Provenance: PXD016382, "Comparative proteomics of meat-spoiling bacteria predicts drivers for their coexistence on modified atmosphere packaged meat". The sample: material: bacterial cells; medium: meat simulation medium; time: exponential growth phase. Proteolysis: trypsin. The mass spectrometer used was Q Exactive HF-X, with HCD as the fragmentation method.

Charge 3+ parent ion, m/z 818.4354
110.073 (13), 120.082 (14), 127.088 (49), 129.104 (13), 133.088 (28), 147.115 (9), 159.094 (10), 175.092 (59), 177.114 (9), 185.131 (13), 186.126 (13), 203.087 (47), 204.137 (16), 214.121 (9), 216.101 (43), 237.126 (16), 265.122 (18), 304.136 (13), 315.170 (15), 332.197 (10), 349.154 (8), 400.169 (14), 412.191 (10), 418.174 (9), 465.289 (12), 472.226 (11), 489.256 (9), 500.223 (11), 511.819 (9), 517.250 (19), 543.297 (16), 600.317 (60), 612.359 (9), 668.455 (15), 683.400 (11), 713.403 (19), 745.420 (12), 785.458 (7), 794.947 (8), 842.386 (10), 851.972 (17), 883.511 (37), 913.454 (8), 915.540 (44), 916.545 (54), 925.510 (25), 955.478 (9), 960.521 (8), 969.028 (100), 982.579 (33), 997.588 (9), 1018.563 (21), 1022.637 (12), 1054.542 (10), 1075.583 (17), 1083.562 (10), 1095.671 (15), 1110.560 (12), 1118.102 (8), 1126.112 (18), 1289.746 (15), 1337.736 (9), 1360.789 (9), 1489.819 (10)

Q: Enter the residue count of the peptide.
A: 25 amino acid residues.

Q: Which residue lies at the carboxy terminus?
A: Lysine, written K.

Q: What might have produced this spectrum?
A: AMTNVSFNVEAGHIVGLIGPNGAGK, firm, 99%

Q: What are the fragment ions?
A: 110.073 = immonium H; 120.082 = immonium F; 129.104 = y_1-H2O+; 147.115 = y_1+; 175.092 = a_2+; 186.126 = y_2-H2O+; 203.087 = b_2+; 204.137 = y_2+; 214.121 = internal NV; 216.101 = internal TN; 304.136 = b_3+; 315.170 = y_4-NH3+; 332.197 = y_4+; 349.154 = internal SFN; 400.169 = b_4-H2O+; 489.256 = a_5+; 500.223 = b_5-NH3+; 517.250 = b_5+; 543.297 = y_6+; 600.317 = y_7+; 713.403 = y_8+; 745.420 = y_16++; 794.947 = y_17++; 851.972 = y_18++; 883.511 = y_10+; 925.510 = y_19++; 960.521 = y_20-NH3++; 969.028 = y_20++; 982.579 = y_11+; 1018.563 = y_21++; 1075.583 = y_22++; 1095.671 = y_12+; 1126.112 = y_23++; 1289.746 = y_14+; 1360.789 = y_15+; 1489.819 = y_16+

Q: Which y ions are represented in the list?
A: y1, y2, y4, y6, y7, y8, y10, y11, y12, y14, y15, y16, y17, y18, y19, y20, y21, y22 and y23.